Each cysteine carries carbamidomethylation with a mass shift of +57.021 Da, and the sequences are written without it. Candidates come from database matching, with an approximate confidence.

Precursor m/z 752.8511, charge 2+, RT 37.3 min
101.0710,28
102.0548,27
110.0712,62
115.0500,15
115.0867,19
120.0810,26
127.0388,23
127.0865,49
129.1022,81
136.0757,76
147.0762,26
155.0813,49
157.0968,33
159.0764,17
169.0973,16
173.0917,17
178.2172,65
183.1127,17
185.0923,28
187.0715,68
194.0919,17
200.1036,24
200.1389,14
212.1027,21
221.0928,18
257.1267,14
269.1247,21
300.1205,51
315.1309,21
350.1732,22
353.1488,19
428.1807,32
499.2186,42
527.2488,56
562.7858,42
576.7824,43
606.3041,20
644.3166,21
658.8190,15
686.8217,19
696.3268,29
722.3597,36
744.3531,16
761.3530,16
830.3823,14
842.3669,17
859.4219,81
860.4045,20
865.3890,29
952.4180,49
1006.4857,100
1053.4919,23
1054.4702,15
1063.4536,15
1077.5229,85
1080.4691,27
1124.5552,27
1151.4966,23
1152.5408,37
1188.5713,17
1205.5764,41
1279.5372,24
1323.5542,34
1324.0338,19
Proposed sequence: (+42.01)-AGEQAFHRGGVYGGG
Posterior probability: 0.99
Intensity explained: 60%; Backbone bonds with an ion: 9 of 14; Source protein: Oleosin (LOC123396135, F2E8X4); Residues: 2-16; Protein's organism: Hordeum vulgare; Order not fixed by the main ion series: G2-E3, R8-G10, Y12-G13
Fragment matches:
| m/z | ion |
|---|---|
| 353.1488 | y4 |
| 722.3597 | y8 |
| 859.4219 | y9 +H |
| 1006.4857 | y10 +F |
| 1077.5229 | y11 +A |
| 1205.5764 | y12 +Q |
| 696.3268 | y14++ +GE |
| 300.1205 | b3 +(+42.01)-AGE |
| 428.1807 | b4 +Q |
| 499.2186 | b5 +A |
| 1053.4919 | b10 |
| 527.2488 | b10++ |
| 1152.5408 | b11 +V |
| 576.7824 | b11++ |
| 686.8217 | b13++ +YG |
| 115.0500 | y2-H2O |
| 1188.5713 | y12-NH3 |
| 658.8190 | y13-H2O++ |
| 1124.5552 | a11 |
| 129.1022 | GV-CO internal |
| 157.0968 | GV internal |
| 159.0764 | GE-CO internal |
| 187.0715 | GE internal |
| 200.1036 | QA internal |
| 221.0928 | YG internal |
| 315.1309 | GEQ internal |
| 101.0710 | Q immonium |
| 102.0548 | E immonium |
| 110.0712 | H immonium |
| 120.0810 | F immonium |
| 136.0757 | Y immonium |

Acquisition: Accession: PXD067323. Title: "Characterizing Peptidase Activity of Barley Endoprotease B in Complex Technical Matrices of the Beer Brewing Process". Organisms in this study: Hordeum vulgare subsp. vulgare and Komagataella phaffii. The peptides went into the measurement without being digested by a protease. Instrument = Orbitrap Fusion Lumos; fragmentation = HCD.